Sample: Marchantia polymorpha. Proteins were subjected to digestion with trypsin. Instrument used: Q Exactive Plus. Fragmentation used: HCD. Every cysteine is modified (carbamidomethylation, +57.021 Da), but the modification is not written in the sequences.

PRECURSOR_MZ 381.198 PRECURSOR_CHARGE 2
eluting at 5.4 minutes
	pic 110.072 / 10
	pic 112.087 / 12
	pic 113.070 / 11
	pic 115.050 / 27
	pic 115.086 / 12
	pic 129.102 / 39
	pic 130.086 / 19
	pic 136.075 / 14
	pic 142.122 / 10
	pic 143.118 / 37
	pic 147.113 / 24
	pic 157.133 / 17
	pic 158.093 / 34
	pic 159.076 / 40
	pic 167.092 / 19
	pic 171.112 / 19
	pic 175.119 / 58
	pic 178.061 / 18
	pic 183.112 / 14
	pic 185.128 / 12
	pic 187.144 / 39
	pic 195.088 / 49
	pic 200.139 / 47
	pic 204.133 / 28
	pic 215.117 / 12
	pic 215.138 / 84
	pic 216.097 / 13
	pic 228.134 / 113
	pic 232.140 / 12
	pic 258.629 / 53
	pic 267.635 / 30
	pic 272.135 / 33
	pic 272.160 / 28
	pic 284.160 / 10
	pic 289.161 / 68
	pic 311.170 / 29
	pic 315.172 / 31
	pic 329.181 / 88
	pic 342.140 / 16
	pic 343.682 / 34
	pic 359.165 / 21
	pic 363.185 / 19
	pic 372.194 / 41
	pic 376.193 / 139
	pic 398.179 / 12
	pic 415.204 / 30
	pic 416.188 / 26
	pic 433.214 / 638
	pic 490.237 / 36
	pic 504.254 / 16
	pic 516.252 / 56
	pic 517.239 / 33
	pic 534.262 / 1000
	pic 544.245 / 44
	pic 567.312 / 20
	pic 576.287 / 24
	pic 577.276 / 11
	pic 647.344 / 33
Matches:
#1 GGITGSGGR - confident
Chemical formula: C29H52N12O12 | Calculated mass: 760.3828 Da | Matched intensity: 85% | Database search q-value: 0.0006 | Protein: HTH La-type RNA-binding domain-containing protein (AXG93_3932s1120, A0A176VHF9) | Taxon: Marchantia polymorpha | Precursor neutral mass: 760.381 Da | Order not shown by the fragments: none
Fragment ions: 175.119 is y(1) +R, 232.140 is y(2) +G, 289.161 is y(3) +G, 376.193 is y(4) +S, 433.214 is y(5) +G, 534.262 is y(6) +T, 267.635 is y(6)^2+, 647.344 is y(7) +I, 115.050 is b(2) +GG, 228.134 is b(3) +I, 329.181 is b(4) +T, 158.093 is y(1)-17, 272.135 is y(3)-17, 359.165 is y(4)-17, 415.204 is y(5)-18, 416.188 is y(5)-17, 516.252 is y(6)-18, 517.239 is y(6)-17, 258.629 is y(6)-18^2+, 315.172 is y(7)-18^2+, 343.682 is y(8)-18^2+, 311.170 is b(4)-18, 200.139 is a(3), 372.194 is precursor-18^2+, 143.118 is internal GI-28, 159.076 is internal TG, 171.112 is internal GI, 187.144 is internal IT-28, 215.138 is internal IT, 272.160 is internal GIT, 112.087 is Imm-R-17